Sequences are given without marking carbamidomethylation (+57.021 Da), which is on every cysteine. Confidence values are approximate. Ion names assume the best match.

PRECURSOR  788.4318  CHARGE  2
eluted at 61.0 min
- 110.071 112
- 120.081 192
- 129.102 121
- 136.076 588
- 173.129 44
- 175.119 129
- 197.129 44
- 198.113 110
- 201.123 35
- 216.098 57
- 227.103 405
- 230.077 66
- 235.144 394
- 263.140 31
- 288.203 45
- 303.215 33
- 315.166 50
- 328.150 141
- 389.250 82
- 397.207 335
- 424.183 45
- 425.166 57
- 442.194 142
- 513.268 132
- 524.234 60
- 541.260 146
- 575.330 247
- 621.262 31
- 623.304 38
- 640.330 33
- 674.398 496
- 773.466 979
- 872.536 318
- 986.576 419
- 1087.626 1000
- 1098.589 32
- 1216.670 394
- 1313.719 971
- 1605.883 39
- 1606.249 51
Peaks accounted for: {"175.12": "y1", "288.20": "y2", "389.25": "y3", "575.33": "y4", "674.40": "y5", "773.47": "y6", "872.54": "y7", "986.58": "y8", "1087.63": "y9", "1216.67": "y10", "1313.72": "y11", "263.14": "b2", "235.14": "a2", "197.13": "internal-VP", "216.10": "internal-TN", "227.10": "internal-PE", "315.17": "internal-TNV", "328.15": "internal-PET", "442.19": "internal-PETN", "541.26": "internal-PETNV", "640.33": "internal-PETNVV", "136.08": "Y immonium"}
Peptide: YVPETNVVVWTIR
Confidence: confident
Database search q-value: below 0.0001 | Organism: Schistosoma mansoni | Residues whose order the peaks leave open: Y1-V2

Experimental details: Taxon: Schistosoma mansoni. enzyme=trypsin.